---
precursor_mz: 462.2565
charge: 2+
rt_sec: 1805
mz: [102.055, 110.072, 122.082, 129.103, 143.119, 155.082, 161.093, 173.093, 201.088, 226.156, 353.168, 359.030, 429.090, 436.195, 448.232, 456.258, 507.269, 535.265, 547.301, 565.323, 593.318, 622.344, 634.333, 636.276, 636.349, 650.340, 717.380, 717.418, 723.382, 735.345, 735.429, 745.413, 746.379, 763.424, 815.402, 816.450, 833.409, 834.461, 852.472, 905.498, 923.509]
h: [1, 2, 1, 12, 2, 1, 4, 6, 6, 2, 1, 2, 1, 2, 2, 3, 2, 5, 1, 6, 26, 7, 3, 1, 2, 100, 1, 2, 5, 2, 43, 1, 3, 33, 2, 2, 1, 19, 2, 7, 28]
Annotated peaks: 161.093 [y2] | 852.472 [y8] | 593.318 [b5] | 650.340 [b6] | 763.424 [b7] | 834.461 [b8] | 745.413 [b7-H2O] | 816.450 [b8-H2O] | 565.323 [a5] | 622.344 [a6] | 735.429 [a7] | 923.509 [precursor] | 110.072 [Imm-H]
Best candidate: AHRIDGLAA 0.90 or RELGHGALA 0.10
Another sequence also explains some of the peaks.
Molecular formula: C39H66N14O12 | Matched intensity: 78% | Cleavages seen: 5 of 8 | Order not shown by the fragments: H2-D5

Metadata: Sample from Homo sapiens. Recorded for this sample: strain: HCT116; material: colon cancer cells. No digest: the peptides were measured without adding a protease. Which instrument? Orbitrap Fusion Lumos.